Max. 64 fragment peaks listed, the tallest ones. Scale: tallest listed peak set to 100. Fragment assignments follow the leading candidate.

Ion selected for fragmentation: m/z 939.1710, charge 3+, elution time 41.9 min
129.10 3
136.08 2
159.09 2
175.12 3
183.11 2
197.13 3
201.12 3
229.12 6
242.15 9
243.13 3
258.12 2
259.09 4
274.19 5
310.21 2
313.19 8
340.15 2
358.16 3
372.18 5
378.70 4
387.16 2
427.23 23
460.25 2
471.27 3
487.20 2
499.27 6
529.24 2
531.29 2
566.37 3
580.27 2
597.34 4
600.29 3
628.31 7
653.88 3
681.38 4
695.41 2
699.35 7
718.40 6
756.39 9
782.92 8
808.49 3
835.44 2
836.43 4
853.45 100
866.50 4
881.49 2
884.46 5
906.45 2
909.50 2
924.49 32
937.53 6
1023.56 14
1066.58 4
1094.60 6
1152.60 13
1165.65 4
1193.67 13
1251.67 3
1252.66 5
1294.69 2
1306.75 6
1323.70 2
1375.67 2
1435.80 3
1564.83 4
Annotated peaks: 175.12: y1, 274.19: y2, 460.25: y4, 531.29: y5, 756.39: y7, 378.70: y7^2, 853.45: y8, 427.23: y8^2, 924.49: y9, 1023.56: y10, 1152.60: y11, 1251.67: y12, 242.15: b3, 313.19: b4, 499.27: b5, 628.31: b6, 699.35: b7, 884.46: b9, 1094.60: b11, 1193.67: b12, 597.34: b12^2, 1306.75: b13, 653.88: b13^2, 1435.80: b14, 718.40: b14^2, 1564.83: b15, 782.92: b15^2, 835.44: y8-H2O, 836.43: y8-NH3, 201.12: internal-EV-CO, 229.12: internal-EV, 258.12: internal-AW, 259.09: internal-EE, 310.21: internal-PLV, 340.15: internal-EEV-H2O, 358.16: internal-EEV, 372.18: internal-IEE, 387.16: internal-AWE, 487.20: internal-EEVE, 580.27: internal-PPQAGE, 681.38: internal-PLVIEE, 159.09: imm(W)
Peptide call: AAVAWEAGKPLVIEEVEVAPPQAGEVR (prob. 99%)
Mods: none
Molecular formula: C127H203N33O39
Theoretical neutral mass: 2814.4916 Da
Precursor mass error: -0.2 ppm
Explained intensity: 85%
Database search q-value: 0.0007
Precursor neutral mass: 2814.491 Da
Residues the ladder does not order: A1-V3, G8-K9, P10-L11, P21-Q22, G24-E25

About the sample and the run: Proteolytic enzyme: trypsin. Mass spectrometer: Q Exactive HF. Fragmentation method: HCD.